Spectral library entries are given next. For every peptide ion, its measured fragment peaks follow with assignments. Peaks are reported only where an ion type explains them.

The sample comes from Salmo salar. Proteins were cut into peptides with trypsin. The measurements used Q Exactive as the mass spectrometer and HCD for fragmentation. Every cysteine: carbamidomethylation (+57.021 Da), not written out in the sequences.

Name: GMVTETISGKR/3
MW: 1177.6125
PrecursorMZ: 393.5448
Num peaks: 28
102.055 9 imm. E
104.053 18 imm. M
158.092 8 y1-NH3
161.074 90 a2
173.129 35 internal-VT-CO
175.119 66 y1
183.113 30 internal-VT-H2O
189.070 46 b2
201.124 30 internal-VT
203.103 61 internal-TE-CO
213.088 11 internal-TE-H2O
231.098 43 internal-TE
280.678 10 y5 2+
314.135 9 internal-TET-H2O
331.203 13 y6 2+
332.143 9 internal-TET
360.234 22 y3
386.719 26 y7-H2O 2+
430.241 13 y4-NH3
437.247 11 y8-H2O 2+
446.248 14 y8 2+
447.268 86 y4
495.784 10 y9 2+
560.351 43 y5
661.397 100 y6
772.421 9 y7-H2O
790.437 49 y7
891.482 25 y8
Posterior probability: 0.99

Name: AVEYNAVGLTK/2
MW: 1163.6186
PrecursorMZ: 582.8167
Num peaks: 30
102.055 7 imm. E
129.102 18 y1-H2O
130.086 12 y1-NH3
136.076 12 imm. Y
143.118 100 a2
147.113 19 y1
171.113 53 b2
187.144 16 internal-LT-CO
197.128 24 internal-LT-H2O
201.123 5 internal-VE-CO
215.139 36 internal-LT
229.117 4 internal-VE
230.150 4 y2-H2O
248.160 15 y2
272.160 2 a3
278.114 2 internal-YN
300.155 8 b3
349.152 4 internal-YNA
361.243 5 y3
389.146 11 internal-EYN-H2O
407.155 3 internal-EYN
418.266 25 y4
478.193 3 internal-EYNA
517.334 11 y5
588.370 9 y6
702.416 12 y7
865.477 14 y8
976.505 3 y9-H2O
977.499 3 y9-NH3
994.518 15 y9
Posterior probability: 0.99

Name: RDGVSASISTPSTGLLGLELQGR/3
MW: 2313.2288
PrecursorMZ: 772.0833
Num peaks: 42
129.103 12 internal-GV-CO
143.118 14 internal-GL-CO
157.097 15 internal-GV
159.077 12 internal-SA
167.081 19 internal-PS-H2O
171.112 21 internal-GL
175.119 22 y1
183.113 12 internal-SI-H2O
185.092 22 internal-PS
201.124 12 internal-SI
232.141 62 y2
272.162 12 internal-ASI
328.163 15 b7-H2O 2+
343.164 21 internal-PSTG
360.198 40 y3
384.705 14 b8-H2O 2+
428.215 40 b9-H2O 2+
456.248 22 internal-PSTGL
473.283 69 y4
478.743 18 b10-H2O 2+
515.260 12 b5
569.328 21 internal-PSTGLL
586.293 31 b6
602.325 74 y5
649.820 21 b14-H2O 2+
655.318 30 b7-H2O
670.879 22 y13 2+
673.327 53 b7
715.411 50 y6
758.413 26 a8
786.411 68 b8
855.430 37 b9-H2O
873.443 23 b9
885.516 98 y8
946.497 29 a10
956.486 30 b10-H2O
974.490 100 b10
998.593 18 y9
1055.623 39 y10
1243.699 11 y12
1316.642 18 b14
1340.761 35 y13
Posterior probability: 0.99

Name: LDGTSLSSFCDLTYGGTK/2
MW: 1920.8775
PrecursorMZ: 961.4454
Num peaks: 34
120.081 18 imm. F
129.102 43 y1-H2O
130.087 19 y1-NH3
131.082 21 internal-GT-CO
136.076 25 imm. Y
147.113 31 y1
159.076 24 internal-GT
173.056 17 internal-DG
201.124 54 a2
228.098 55 internal-GTS-H2O
229.119 67 b2
246.108 16 internal-GTS
248.162 11 y2
256.093 39 internal-DGT-H2O
274.104 30 internal-DGT
276.066 12 internal-CD
286.142 42 b3
305.182 23 y3
344.193 12 y4-H2O
359.190 17 a4
362.204 100 y4
369.177 28 b4-H2O
387.188 27 b4
456.209 63 b5-H2O
474.218 22 b5
525.272 85 y5
569.287 19 b6-H2O
626.315 81 y6
739.400 35 y7
854.424 32 y8
1014.458 54 y9
1161.524 43 y10
1248.558 57 y11
1335.592 96 y12
Posterior probability: 0.99

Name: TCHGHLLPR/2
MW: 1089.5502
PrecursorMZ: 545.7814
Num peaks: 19
110.071 100 imm. H
167.093 8 internal-HG-CO
175.119 28 y1
195.088 50 internal-HG
251.150 9 internal-HL
255.145 25 y2-NH3
262.085 13 b2
272.171 67 y2
318.203 12 y5 2+
346.712 19 y6 2+
385.255 28 y3
415.243 96 y7 2+
421.254 7 internal-GHLL
495.258 22 y8 2+
498.341 38 y4
635.397 58 y5
692.419 92 y6
706.308 9 b6
829.478 46 y7
Posterior probability: 0.99

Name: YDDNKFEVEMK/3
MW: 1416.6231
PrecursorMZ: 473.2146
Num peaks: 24
102.055 6 imm. E
104.053 7 imm. M
120.081 13 imm. F
129.102 29 y1-H2O
130.086 10 y1-NH3
136.076 100 imm. Y
147.113 19 y1
201.124 2 internal-EV-CO
229.119 4 internal-EV
243.144 2 internal-NK
251.103 4 a2
260.143 2 y2-H2O
277.118 4 internal-FE
278.153 15 y2
279.097 4 b2
358.158 2 internal-EVE
389.183 3 y3-H2O
407.195 3 y3
506.266 3 y4
512.763 2 y8 2+
570.273 2 y9 2+
627.786 3 y10 2+
635.303 5 y5
782.374 8 y6
Posterior probability: 0.99